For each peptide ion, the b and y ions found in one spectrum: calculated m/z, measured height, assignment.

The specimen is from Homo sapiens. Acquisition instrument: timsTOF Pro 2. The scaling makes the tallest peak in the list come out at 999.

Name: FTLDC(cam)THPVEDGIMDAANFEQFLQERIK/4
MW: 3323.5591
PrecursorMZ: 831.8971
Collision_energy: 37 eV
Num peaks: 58
249.123 724 b2
260.197 452 y2
362.207 372 b3
416.298 301 y3
438.189 199 b7++
467.279 189 y7++
477.234 372 b4
486.716 185 b8++
531.309 275 y8++
536.250 366 b9++
545.341 372 y4
595.830 248 y9++
600.771 476 b10++
637.265 94 b5
658.285 75 b11++
669.364 181 y10++
673.399 499 y5
686.796 366 b12++
726.386 846 y11++
738.313 159 b6
743.338 110 b13++
761.904 551 y12++
786.483 452 y6
797.423 702 y13++
808.858 187 b14++
854.936 537 y14++
866.371 100 b15++
875.372 474 b7
901.890 252 b16++
920.457 999 y15++
933.552 334 y7
937.408 41 b17++
972.424 138 b8
976.999 175 y16++
994.430 124 b18++
1005.509 775 y17++
1061.610 415 y8
1063.023 429 y18++
1071.493 59 b9
1127.544 279 y19++
1132.485 173 b20++
1177.078 285 y20++
1190.653 466 y9
1196.515 94 b21++
1200.535 69 b10
1225.605 641 y21++
1270.049 173 b22++
1294.134 167 y22++
1315.562 146 b11
1326.591 87 b23++
1337.721 201 y10
1344.658 130 y23++
1372.584 242 b12
1424.673 134 y24++
1451.764 39 y11
1485.668 189 b13
1522.801 134 y12
1616.708 65 b14

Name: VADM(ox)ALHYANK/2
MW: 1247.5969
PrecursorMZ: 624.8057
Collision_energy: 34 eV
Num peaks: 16
286.140 834 b3
332.193 574 y3
433.175 999 b4
495.256 802 y4
504.212 881 b5
617.296 236 b6
632.315 708 y5
745.399 976 y6
754.355 967 b7
816.436 787 y7
917.419 677 b8
963.472 519 y8
988.456 448 b9
1078.499 535 y9
1102.499 692 b10
1149.536 315 y10

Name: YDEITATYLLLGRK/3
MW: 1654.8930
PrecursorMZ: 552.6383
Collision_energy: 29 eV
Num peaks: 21
279.098 434 b2
360.235 243 y3
408.140 378 b3
473.319 805 y4
482.303 562 y8++
517.821 384 y9++
521.224 329 b4
568.345 638 y10++
586.404 677 y5
622.272 237 b5
624.887 999 y11++
689.409 325 y12++
693.309 283 b6
699.488 486 y6
746.922 339 y13++
794.357 266 b7
862.551 158 y7
963.599 444 y8
1034.636 246 y9
1070.504 214 b9
1135.683 273 y10

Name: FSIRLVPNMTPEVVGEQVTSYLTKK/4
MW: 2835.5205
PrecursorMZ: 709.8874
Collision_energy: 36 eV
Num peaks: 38
275.208 761 y2
358.726 412 b6++
376.255 360 y3
407.253 693 b7++
420.745 476 y7++
464.274 824 b8++
489.340 455 y4
529.794 634 b9++
580.318 888 b10++
598.830 576 y10++
617.377 444 b5
627.340 470 y11++
652.403 915 y5
693.366 724 b12++
716.445 999 b6
726.409 507 y13++
739.435 777 y6
790.930 486 y14++
792.434 560 b14++
813.498 645 b7
839.457 444 y15++
840.483 116 y7
885.466 396 b16++
889.980 275 y16++
927.541 645 b8
939.551 433 y8
955.501 470 y17++
1058.582 211 b9
1061.048 539 y19++
1067.609 53 y9
1110.583 248 y20++
1159.629 735 b10
1174.601 333 b21++
1196.652 544 y10
1253.674 196 y11
1256.682 58 b11
1352.742 534 y12
1451.810 270 y13

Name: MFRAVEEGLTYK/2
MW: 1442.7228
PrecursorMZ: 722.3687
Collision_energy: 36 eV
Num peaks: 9
411.224 694 y3
435.217 957 b3
581.329 618 y5
605.323 982 b5
734.365 999 b6
920.429 390 b8
1009.520 686 y9
1033.514 601 b9
1134.561 610 b10

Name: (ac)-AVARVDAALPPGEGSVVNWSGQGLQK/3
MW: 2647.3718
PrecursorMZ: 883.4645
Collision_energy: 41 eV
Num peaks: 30
388.255 558 y3
440.262 348 b4
445.277 441 y4
452.238 999 y8++
455.261 839 b9++
509.259 425 y9++
539.330 591 b5
573.336 789 y5
608.328 66 y11++
630.357 591 y6
654.357 144 b6
717.373 326 b15++
717.389 281 y7
725.394 789 b7
796.431 447 b8
816.441 458 b17++
870.439 591 y17++
903.468 144 y8
909.515 706 b9
926.981 635 y18++
966.502 342 b19++
1006.568 392 b10
1010.018 370 b20++
1017.511 591 y9
1116.580 364 y10
1160.642 287 b12
1215.648 298 y11
1289.685 453 b13
1545.766 331 y15
1642.818 309 y16

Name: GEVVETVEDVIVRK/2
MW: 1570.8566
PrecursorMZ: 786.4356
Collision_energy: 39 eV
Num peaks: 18
286.140 848 b3
303.214 918 y2
385.208 716 b4
514.251 471 b5
515.366 603 y4
614.435 622 y5
615.298 496 b6
714.367 346 b7
729.462 584 y6
843.409 333 b8
858.504 999 y7
957.573 603 y8
958.436 659 b9
1057.505 75 b10
1058.620 496 y9
1170.589 289 b11
1187.663 521 y10
1286.731 364 y11

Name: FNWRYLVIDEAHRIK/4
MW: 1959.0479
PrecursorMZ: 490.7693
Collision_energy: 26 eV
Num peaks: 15
260.197 532 y2
262.119 668 b2
434.735 999 y7++
491.277 828 y8++
540.812 585 y9++
553.357 538 y4
604.299 881 b4
604.317 171 b9++
624.394 698 y5
753.437 443 y6
767.362 337 b5
868.464 142 y7
880.446 508 b6
981.548 438 y8
1080.616 290 y9

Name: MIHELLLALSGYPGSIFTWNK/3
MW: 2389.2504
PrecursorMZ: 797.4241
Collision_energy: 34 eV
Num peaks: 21
447.235 479 y3
461.265 765 b8++
511.233 129 b4
517.807 695 b9++
525.274 678 y9++
548.283 882 y4
561.323 976 b10++
606.806 666 y10++
671.365 999 b12++
695.351 596 y5
719.892 619 b13++
791.919 701 b15++
808.435 573 y6
850.486 590 b7
921.523 310 b8
952.489 269 y8
1034.607 280 b9
1049.542 800 y9
1212.605 123 y10
1269.626 240 y11
1341.724 432 b12

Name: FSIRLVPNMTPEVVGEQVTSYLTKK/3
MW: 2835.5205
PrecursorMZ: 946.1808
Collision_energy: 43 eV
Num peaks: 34
376.255 664 y3
464.274 583 b8++
504.293 669 b4
529.794 147 b9++
534.308 370 y9++
580.318 644 b10++
598.830 599 y10++
617.377 441 b5
627.340 629 y11++
628.845 436 b11++
676.875 999 y12++
693.366 56 b12++
716.445 548 b6
739.435 451 y6
742.900 365 b13++
792.434 497 b14++
839.457 791 y15++
840.483 999 y7
885.466 380 b16++
889.980 477 y16++
927.541 786 b8
939.551 122 y8
949.496 431 b17++
999.030 385 b18++
1058.582 390 b9
1061.048 614 y19++
1067.609 193 y9
1159.629 781 b10
1196.652 390 y10
1253.674 679 y11
1256.682 365 b11
1345.715 426 b24++
1352.742 542 y12
1677.906 101 y15

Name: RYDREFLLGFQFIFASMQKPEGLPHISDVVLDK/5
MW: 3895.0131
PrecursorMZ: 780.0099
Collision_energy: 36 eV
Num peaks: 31
296.154 999 b4++
375.224 870 y3
435.199 483 b3
444.755 892 y8++
561.811 623 y10++
573.361 693 y5
575.804 687 b9++
591.300 54 b4
649.338 693 b10++
688.388 333 y6
713.367 817 b11++
759.912 650 y14++
775.420 494 y7
786.902 660 b12++
823.959 693 y15++
843.444 505 b13++
887.989 516 y16++
888.504 714 y8
916.978 473 b14++
952.496 639 b15++
953.509 279 y17++
996.012 97 b16++
997.025 800 y18++
1025.563 263 y9
1032.543 258 y19++
1061.533 290 b17++
1106.078 607 y20++
1122.615 140 y10
1292.721 226 y12
1518.816 333 y14
1646.911 75 y15